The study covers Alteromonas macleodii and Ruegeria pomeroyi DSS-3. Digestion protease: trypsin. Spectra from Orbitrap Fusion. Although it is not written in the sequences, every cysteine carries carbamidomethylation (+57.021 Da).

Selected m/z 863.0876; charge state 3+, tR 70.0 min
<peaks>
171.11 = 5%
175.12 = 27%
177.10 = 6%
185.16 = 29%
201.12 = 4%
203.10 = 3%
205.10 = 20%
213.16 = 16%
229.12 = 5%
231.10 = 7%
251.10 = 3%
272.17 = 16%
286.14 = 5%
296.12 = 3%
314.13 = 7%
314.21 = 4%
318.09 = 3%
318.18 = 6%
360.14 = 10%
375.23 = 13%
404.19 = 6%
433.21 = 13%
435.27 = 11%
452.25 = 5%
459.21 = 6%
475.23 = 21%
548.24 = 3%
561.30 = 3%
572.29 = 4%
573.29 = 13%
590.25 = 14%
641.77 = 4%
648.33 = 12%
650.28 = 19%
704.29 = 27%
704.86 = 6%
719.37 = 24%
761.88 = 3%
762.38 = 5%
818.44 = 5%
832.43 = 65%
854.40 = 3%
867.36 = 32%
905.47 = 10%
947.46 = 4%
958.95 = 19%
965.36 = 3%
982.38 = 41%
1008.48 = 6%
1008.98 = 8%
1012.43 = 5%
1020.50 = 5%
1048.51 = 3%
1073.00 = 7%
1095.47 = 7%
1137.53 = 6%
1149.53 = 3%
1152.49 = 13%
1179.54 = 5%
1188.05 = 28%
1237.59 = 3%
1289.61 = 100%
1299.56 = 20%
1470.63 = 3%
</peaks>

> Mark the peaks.
y1+ +R at 175.12; y3+ +LS at 375.23; y5+ +AD at 561.30; y6+ +S at 648.33; y7+ +A at 719.37; y8+ +V at 818.44; y9+ +S at 905.47; y10+ +D at 1020.50; y11+ +E at 1149.53; y17++ at 958.95; y18++ +V at 1008.48; y19++ +E at 1073.00; y20++ +E at 1137.53; y21++ +T at 1188.05; y22++ +V at 1237.59; b2+ +IV at 213.16; b3+ +T at 314.21; b5+ +EE at 572.29; y21-NH3++ at 1179.54; a2+ at 185.16; internal-TEE at 360.14; internal-VTEE at 459.21; y18++ isotope at 1008.98

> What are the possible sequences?
IVTEEVPRQQEEEDSVASADLSR (99%)

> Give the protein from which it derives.
ABC transporter, transmembrane ATP-binding protein, putative (SPO0574, Q5LVX1, Ruegeria pomeroyi), residues 876 to 898.

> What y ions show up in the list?
y1, y3, y5, y6, y7, y8, y9, y10, y11, y17, y18, y19, y20, y21 and y22.

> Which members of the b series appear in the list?
b2, b3 and b5.

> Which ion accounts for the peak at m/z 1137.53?
It is y20++ at m/z 1137.53: the last 20 residues (EEVPRQQEEEDSVASADLSR), charge 2+.